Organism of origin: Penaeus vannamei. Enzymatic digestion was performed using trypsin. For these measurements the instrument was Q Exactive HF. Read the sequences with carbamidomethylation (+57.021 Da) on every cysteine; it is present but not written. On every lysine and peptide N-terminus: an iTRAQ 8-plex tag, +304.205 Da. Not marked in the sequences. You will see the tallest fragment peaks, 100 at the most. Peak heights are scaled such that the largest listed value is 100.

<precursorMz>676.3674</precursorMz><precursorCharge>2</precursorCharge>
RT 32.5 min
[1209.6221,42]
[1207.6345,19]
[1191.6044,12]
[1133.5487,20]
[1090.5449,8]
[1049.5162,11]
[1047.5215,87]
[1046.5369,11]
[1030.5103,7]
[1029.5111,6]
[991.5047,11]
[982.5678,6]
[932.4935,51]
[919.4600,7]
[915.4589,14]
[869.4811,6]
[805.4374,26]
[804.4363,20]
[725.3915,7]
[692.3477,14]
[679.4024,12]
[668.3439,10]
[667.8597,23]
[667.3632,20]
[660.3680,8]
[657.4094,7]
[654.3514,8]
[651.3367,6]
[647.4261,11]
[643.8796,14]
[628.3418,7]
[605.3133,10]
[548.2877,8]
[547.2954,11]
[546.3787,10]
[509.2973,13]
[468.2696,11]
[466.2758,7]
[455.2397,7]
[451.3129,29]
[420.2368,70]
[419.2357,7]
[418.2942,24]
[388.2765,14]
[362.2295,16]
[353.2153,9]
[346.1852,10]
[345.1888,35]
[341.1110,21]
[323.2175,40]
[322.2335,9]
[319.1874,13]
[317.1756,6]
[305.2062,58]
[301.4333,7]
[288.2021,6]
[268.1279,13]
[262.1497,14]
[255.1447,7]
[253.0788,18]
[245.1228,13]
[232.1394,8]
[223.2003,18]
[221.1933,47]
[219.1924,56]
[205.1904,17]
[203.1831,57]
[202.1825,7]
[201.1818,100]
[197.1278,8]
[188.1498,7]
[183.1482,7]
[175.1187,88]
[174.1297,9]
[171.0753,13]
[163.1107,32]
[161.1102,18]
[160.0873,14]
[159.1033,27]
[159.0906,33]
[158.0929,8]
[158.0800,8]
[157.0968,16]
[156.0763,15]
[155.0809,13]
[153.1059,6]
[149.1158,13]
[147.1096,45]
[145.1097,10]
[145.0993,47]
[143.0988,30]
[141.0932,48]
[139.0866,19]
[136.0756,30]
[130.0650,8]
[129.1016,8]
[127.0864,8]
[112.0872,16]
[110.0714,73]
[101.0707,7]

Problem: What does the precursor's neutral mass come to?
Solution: From (m/z − 1.00728) × 2 we get 1350.720 Da.

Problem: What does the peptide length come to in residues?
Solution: 9 residues.

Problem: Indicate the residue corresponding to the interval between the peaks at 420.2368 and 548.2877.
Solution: Delta = 128.0509; match: glutamine (Q) (residue mass 128.0586).

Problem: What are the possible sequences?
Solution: DQGSIWVSR
Chance of being right: 99%

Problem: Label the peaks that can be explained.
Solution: 175.12 (y1), 420.24 (b1), 932.49 (y8), 159.09 (immonium W), 805.44 (b5), 667.86 (precursor-NH3²⁺), 804.44 (y7), 667.36 (precursor-H2O²⁺), 112.09 (immonium R-NH3), 915.46 (y8-NH3), 262.15 (y2), 692.35 (b4), 245.12 (y2-NH3), 547.30 (y4), 991.50 (b6), 605.31 (b3), 660.37 (y5), 548.29 (b2), 158.09 (y1-NH3), 101.07 (immonium Q)

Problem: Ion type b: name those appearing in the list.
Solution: b1, b2, b3, b4, b5 and b6.

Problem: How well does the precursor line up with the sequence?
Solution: The m/z should be 676.3672 in theory, so the error is +0.3 ppm.